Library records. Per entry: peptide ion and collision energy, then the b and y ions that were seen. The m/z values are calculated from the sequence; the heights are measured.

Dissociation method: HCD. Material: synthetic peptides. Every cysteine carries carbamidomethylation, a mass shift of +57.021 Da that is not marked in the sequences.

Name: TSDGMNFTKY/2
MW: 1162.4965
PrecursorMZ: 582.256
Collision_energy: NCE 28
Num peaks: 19
182.081 19 y1
189.087 44 b2
304.114 8 b3
310.176 28 y2
361.135 4 b4
411.224 18 y3
491.719 1 b9++
492.176 4 b5
531.732 3 y9++
558.292 14 y4
606.219 4 b6
672.335 25 y5
753.287 6 b7
803.376 9 y6
854.335 6 b8
860.397 40 y7
975.424 100 y8
982.430 3 b9
1062.456 31 y9

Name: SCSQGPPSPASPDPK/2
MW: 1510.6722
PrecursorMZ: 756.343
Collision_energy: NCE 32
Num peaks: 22
147.113 5 y1
244.166 95 y2
248.070 59 b2
335.102 11 b3
456.245 26 y4
463.161 5 b4
496.756 21 y10++
520.182 17 b5
525.267 5 y11++
543.277 17 y5
614.314 1 y6
711.367 54 y7
798.399 14 y8
801.320 5 b8
895.452 34 y9
969.409 3 b10
992.505 100 y10
1049.526 91 y11
1056.442 3 b11
1177.585 4 y12
1264.617 17 y13
1268.521 4 b13

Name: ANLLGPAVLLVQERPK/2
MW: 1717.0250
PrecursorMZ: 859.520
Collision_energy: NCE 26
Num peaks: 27
186.087 32 b2
244.166 9 y2
299.171 89 b3
400.267 8 y3
412.255 18 b4
469.277 18 b5
529.309 7 y4
625.385 42 y11++
637.367 3 b7
653.896 72 y12++
657.368 24 y5
710.438 42 y13++
736.435 10 b8
756.436 23 y6
766.980 12 y14++
824.001 4 y15++
849.519 7 b9
869.520 22 y7
962.603 5 b10
982.604 36 y8
1061.672 6 b11
1081.673 17 y9
1152.710 5 y10
1249.763 69 y11
1306.784 100 y12
1419.868 17 y13
1474.874 6 b14

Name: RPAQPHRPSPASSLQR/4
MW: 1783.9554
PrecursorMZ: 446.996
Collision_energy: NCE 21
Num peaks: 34
175.119 4 y1
208.634 4 y3++
227.132 4 b4++
252.150 9 y4++
254.161 4 b2
295.666 14 y5++
303.178 24 y2
325.198 7 b3
343.190 8 b9+++
344.188 2 b6++
366.872 3 y10+++
375.541 10 b10+++
379.711 5 y7++
399.220 100 b11+++
416.262 27 y3
428.230 42 b12+++
444.909 18 y12+++
453.257 10 b4
457.241 10 b13+++
471.754 1 y9++
503.294 35 y4
514.281 24 b9++
537.622 1 b15+++
543.625 2 y15+++
549.804 4 y10++
550.310 2 b5
590.326 55 y5
598.326 41 b11++
618.334 4 y11++
641.842 15 b12++
661.363 8 y6
666.860 26 y12++
685.358 12 b13++
741.900 2 b14++

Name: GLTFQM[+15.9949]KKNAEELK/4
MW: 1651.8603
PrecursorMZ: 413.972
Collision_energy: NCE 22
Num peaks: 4
171.113 6 b2
461.243 10 y11+++
494.926 100 y12+++
617.827 3 y10++